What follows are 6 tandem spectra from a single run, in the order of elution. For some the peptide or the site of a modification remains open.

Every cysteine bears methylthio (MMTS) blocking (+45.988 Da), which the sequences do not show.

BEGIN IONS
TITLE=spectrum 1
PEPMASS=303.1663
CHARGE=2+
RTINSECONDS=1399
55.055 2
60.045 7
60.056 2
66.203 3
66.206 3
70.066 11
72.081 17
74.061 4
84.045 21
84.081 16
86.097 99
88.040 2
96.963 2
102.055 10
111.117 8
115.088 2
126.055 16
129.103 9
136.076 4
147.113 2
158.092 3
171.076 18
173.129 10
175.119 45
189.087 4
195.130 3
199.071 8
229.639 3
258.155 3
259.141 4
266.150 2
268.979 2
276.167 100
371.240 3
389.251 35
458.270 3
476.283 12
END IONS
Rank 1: unidentified

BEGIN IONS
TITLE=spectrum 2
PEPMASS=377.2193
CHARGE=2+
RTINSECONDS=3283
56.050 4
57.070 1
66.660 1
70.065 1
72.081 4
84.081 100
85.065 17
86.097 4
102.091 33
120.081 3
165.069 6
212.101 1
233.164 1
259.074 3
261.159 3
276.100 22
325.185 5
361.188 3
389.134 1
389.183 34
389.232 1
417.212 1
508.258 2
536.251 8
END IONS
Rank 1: no reliable match

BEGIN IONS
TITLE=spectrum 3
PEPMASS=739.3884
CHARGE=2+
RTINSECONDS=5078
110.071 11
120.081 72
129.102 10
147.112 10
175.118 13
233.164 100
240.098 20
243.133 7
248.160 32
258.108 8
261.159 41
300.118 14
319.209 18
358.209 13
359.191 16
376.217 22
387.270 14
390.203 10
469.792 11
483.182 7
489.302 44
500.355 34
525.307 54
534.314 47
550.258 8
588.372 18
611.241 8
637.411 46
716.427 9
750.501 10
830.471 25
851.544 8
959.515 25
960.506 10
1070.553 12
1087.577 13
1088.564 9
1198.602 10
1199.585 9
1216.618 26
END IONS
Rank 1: unknown

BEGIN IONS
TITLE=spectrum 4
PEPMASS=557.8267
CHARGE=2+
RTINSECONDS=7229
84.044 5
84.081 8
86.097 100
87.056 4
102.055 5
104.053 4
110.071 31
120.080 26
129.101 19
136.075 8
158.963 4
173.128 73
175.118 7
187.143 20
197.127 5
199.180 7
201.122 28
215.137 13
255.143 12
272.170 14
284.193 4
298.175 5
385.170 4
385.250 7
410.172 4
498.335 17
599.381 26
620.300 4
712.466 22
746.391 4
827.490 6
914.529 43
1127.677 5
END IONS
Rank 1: unassigned

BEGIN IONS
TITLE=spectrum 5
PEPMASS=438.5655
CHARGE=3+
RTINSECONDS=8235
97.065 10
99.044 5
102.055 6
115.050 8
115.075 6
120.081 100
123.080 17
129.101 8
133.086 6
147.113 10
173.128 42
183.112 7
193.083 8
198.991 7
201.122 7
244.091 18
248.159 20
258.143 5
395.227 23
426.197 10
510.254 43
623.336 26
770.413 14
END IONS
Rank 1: none found

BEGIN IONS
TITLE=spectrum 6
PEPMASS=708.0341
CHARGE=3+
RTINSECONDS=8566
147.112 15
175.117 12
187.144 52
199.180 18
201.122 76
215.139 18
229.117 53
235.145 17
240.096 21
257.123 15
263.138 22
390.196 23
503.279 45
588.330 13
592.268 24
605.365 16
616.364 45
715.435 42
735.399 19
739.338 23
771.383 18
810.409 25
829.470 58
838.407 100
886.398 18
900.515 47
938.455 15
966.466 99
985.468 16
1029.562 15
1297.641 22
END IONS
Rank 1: none found

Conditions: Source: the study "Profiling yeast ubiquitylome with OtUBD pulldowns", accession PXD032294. Sample source (organism): Saccharomyces cerevisiae. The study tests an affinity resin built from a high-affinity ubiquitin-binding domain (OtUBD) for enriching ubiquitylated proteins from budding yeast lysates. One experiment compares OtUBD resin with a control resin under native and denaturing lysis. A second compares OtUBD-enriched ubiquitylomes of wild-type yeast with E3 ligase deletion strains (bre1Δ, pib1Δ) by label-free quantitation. Sample conditions: material: whole cell lysate, affinity pulldown eluate; medium: YPD; time: mid-exponential phase. The protease used was trypsin. Spectrometer: Q Exactive.